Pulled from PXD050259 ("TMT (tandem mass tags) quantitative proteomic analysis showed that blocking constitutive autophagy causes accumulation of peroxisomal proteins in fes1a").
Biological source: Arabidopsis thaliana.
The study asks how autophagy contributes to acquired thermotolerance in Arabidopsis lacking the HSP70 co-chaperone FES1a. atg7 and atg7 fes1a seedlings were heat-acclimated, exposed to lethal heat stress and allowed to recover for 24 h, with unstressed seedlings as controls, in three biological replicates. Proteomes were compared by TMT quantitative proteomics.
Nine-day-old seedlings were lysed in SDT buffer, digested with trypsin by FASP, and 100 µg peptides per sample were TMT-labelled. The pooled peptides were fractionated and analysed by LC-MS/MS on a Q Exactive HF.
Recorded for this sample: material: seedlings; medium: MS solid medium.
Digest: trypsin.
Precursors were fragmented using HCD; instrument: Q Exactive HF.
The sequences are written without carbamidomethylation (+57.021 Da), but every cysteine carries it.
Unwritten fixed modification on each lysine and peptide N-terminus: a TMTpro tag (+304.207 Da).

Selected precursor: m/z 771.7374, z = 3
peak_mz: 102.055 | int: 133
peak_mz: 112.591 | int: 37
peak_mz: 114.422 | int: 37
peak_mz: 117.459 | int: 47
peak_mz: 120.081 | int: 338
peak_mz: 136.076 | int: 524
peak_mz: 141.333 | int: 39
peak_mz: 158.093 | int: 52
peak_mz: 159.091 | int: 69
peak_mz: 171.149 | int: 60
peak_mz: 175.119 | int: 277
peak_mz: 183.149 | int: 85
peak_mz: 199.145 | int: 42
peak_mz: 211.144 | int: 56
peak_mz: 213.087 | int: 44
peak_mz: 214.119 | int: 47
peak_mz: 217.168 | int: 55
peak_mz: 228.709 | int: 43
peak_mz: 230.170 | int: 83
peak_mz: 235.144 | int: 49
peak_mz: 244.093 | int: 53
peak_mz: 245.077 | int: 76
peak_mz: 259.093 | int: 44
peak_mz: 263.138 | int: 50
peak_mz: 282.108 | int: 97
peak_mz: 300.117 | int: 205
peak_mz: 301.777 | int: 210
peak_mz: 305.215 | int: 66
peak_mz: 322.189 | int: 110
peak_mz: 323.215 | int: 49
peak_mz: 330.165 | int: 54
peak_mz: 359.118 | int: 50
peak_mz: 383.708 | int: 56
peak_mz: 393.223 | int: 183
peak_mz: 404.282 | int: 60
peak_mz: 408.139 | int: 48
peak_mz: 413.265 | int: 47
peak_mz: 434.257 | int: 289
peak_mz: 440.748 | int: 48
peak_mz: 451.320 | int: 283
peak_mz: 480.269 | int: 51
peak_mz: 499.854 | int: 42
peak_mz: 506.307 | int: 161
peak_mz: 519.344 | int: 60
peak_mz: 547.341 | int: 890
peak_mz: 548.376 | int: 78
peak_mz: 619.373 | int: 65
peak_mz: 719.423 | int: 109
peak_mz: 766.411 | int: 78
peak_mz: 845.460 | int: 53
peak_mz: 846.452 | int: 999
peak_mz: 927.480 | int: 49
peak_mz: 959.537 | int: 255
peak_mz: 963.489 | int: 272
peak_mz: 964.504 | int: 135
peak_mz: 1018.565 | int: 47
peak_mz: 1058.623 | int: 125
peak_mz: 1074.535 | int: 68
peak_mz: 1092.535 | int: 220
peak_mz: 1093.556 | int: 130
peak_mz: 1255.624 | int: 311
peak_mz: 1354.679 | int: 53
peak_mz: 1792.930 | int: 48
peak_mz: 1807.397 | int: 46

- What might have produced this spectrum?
  EIPSDIVYEDENVLAFR 0.99

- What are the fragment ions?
  imm E	102.055
imm F	120.081
imm Y	136.076
y1-NH3	158.093
y1	175.119
internal IP-CO	183.149
internal IP	211.144
internal NV	214.119
internal VY-CO	235.144
internal EN	244.093
internal ED	245.077
internal VY	263.138
internal PSD-H2O	282.108
internal PSD	300.117
intact tag	305.215
y2	322.189
internal DEN	359.118
y3	393.223
internal YED	408.139
b1	434.257
y4	506.307
a2	519.344
b2	547.341
y6	719.423
b5	846.452
b6	959.537
y8	963.489
y9-H2O	1074.535
y9	1092.535
y11	1354.679